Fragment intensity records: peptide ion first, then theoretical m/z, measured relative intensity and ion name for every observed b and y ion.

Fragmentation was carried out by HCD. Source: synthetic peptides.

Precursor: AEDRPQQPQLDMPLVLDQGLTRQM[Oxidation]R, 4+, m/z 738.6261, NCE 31
mz:175.119 int:120 (y1);
mz:201.087 int:160 (b2);
mz:316.114 int:40 (b3);
mz:349.167 int:60 (b6^2);
mz:413.196 int:250 (b7^2);
mz:461.723 int:80 (b8^2);
mz:472.215 int:140 (b4);
mz:503.267 int:290 (y8^2);
mz:514.952 int:120 (y13^3);
mz:525.752 int:160 (b9^2);
mz:560.780 int:70 (y9^2);
mz:569.268 int:30 (b5);
mz:582.294 int:110 (b10^2);
mz:617.322 int:170 (y10^2);
mz:639.807 int:100 (b11^2);
mz:666.856 int:190 (y11^2);
mz:697.326 int:310 (b6);
mz:705.328 int:60 (b12^2);
mz:709.706 int:130 (y18^3);
mz:723.398 int:150 (y12^2);
mz:771.925 int:849 (y13^2);
mz:825.385 int:999 (b7);
mz:837.445 int:330 (y14^2);
mz:879.464 int:30 (y22^3);
mz:894.958 int:420 (y15^2);
mz:917.806 int:30 (y23^3);
mz:922.438 int:30 (b8);
mz:951.500 int:270 (y16^2);
mz:1005.526 int:60 (y8);
mz:1015.530 int:70 (y17^2);
mz:1050.496 int:130 (b9);
mz:1064.056 int:130 (y18^2);
mz:1278.607 int:110 (b11);
mz:1409.648 int:80 (b12)

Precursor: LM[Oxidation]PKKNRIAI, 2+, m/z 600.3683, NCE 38
mz:203.139 int:10 (y2);
mz:261.127 int:90 (b2);
mz:357.735 int:20 (y6^2);
mz:421.782 int:130 (y7^2);
mz:442.760 int:20 (b7^2);
mz:470.309 int:569 (y8^2);
mz:472.324 int:30 (y4);
mz:534.821 int:20 (b9^2);
mz:543.826 int:110 (y9^2);
mz:586.367 int:140 (y5);
mz:714.462 int:380 (y6);
mz:842.557 int:120 (y7);
mz:939.610 int:999 (y8)

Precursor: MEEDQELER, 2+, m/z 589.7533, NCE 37
mz:175.119 int:430 (y1);
mz:261.090 int:350 (b2);
mz:304.162 int:170 (y2);
mz:390.133 int:40 (b3);
mz:417.246 int:290 (y3);
mz:546.288 int:260 (y4);
mz:674.347 int:609 (y5);
mz:789.374 int:509 (y6);
mz:918.416 int:999 (y7);
mz:1047.459 int:539 (y8)

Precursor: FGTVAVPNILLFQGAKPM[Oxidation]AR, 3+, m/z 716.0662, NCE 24
mz:205.097 int:30 (b2);
mz:306.145 int:70 (b3);
mz:405.213 int:30 (b4);
mz:476.250 int:70 (b5);
mz:490.244 int:40 (y4);
mz:575.319 int:50 (b6);
mz:624.350 int:10 (y11^2);
mz:737.914 int:10 (y13^2);
mz:746.398 int:20 (y7);
mz:786.440 int:999 (y14^2);
mz:835.974 int:250 (y15^2);
mz:871.493 int:470 (y16^2);
mz:874.456 int:20 (y8);
mz:921.027 int:90 (y17^2);
mz:971.551 int:20 (y18^2);
mz:1000.062 int:30 (y19^2);
mz:1021.525 int:20 (y9);
mz:1134.609 int:10 (y10)

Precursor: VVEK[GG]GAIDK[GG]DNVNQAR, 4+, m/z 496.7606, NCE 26
mz:175.119 int:80 (y1);
mz:199.144 int:370 (b2);
mz:244.632 int:40 (y4^2);
mz:246.156 int:130 (y2);
mz:285.666 int:70 (b4^2);
mz:294.167 int:40 (y5^2);
mz:349.695 int:80 (b6^2);
mz:374.215 int:320 (y3);
mz:453.232 int:50 (y11^3);
mz:488.258 int:999 (y4);
mz:529.771 int:170 (y8^2);
mz:552.952 int:50 (y13^3);
mz:587.284 int:529 (y9^2);
mz:595.966 int:260 (y14^3);
mz:628.989 int:200 (y15^3);
mz:642.333 int:70 (b10^2);
mz:643.826 int:330 (y10^2);
mz:679.345 int:80 (y11^2);
mz:698.383 int:150 (b6);
mz:699.355 int:150 (b11^2);
mz:701.369 int:120 (y6);
mz:707.855 int:210 (y12^2);
mz:811.467 int:60 (b7);
mz:816.396 int:130 (y7)